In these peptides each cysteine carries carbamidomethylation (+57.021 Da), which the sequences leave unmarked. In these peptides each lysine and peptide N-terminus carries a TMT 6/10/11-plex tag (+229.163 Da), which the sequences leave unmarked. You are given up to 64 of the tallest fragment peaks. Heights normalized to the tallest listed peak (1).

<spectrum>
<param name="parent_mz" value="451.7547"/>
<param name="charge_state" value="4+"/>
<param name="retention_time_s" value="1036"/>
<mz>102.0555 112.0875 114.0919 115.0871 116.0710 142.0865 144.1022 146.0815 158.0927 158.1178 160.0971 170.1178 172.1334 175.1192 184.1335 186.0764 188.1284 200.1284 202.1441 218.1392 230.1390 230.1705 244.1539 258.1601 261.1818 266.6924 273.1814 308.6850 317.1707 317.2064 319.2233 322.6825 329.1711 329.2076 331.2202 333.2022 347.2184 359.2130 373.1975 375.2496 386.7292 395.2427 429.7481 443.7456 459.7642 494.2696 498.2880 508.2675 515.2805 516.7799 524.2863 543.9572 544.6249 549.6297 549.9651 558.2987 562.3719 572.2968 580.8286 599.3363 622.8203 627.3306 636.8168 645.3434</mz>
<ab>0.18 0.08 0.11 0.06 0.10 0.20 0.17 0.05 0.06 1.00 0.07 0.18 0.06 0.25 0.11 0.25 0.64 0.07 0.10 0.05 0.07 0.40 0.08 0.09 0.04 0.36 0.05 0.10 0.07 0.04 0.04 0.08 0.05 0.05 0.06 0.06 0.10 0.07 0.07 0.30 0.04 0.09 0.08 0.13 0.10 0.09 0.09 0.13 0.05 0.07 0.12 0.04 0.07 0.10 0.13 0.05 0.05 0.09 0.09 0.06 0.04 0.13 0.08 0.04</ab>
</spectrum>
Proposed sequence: ERELEEQEKR - confident, 99%
PTMs: only the fixed ones | Molecular formula: C70[13C]8H132N20[15N]2O26 | Error: +0.3 ppm | Matched intensity: 35% | Bond coverage: 9 of 9 | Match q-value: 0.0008 | From protein: Ubiquitin carboxyl-terminal hydrolase 47 (Usp47, Q8BY87) | Protein's organism: Mus musculus | Neutral mass: 1802.990 Da | Order not shown by the fragments: none
Labelled peaks:
mz,ion
102.0555,immonium E
112.0875,immonium R-NH3
158.0927,y1-NH3
175.1192,y1
230.1705,cleaved tag
258.1601,b2^2
266.6924,y2^2
322.6825,b3^2
331.2202,a1
359.2130,b1
386.7292,y4-NH3^2
395.2427,y4^2
443.7456,b5^2
459.7642,y5^2
498.2880,b2-NH3
508.2675,b6^2
515.2805,y6-H2O^2
524.2863,y6^2
572.2968,b7^2
580.8286,y7^2
627.3306,b3-NH3
636.8168,b8^2
645.3434,y8^2

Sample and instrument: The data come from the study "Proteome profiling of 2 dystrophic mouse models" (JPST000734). Derived from Mus musculus. Sample details: strain: C57BL/6 background; material: tibialis anterior muscle; health: mixed: healthy and Duchenne muscular dystrophy models; time: 16 weeks of age; multiplexed genotypes: wild type, mdx, mdx52 (3 mice each); fraction: IEF fraction 59. The protein sample was treated with trypsin for digestion. Peptides were fragmented with HCD and the spectra were recorded on Q Exactive.